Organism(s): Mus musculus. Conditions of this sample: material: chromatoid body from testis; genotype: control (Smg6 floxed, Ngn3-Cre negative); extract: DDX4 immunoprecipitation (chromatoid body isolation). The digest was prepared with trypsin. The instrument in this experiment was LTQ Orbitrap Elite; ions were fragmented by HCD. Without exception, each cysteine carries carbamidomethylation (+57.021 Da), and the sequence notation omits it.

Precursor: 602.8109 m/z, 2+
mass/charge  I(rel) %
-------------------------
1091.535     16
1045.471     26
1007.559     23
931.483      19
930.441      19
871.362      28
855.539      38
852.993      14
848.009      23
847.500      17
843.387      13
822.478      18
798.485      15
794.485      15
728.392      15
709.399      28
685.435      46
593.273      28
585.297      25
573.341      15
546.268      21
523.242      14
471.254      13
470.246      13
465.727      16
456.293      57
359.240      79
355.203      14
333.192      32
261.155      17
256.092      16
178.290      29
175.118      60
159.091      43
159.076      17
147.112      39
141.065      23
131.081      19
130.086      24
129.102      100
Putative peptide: ICDQWKLNK
Reliability: very strong, 99%
Modifications: only the fixed ones | Elemental formula: C53H85N15O15S | Matched intensity: 24% | Bond coverage: 3 of 8 | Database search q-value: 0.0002 | Protein match: Spermatogenesis-associated protein 20 (Spata20, Q80YT5) | Position in protein: 205-213 | Stretches of unproven order: C2-L7
Peak identities: 147.112 (y1), 261.155 (y2), 1091.535 (y8), 546.268 (y8 2+), 129.102 (y1-H2O), 130.086 (y1-NH3), 159.091 (immonium W)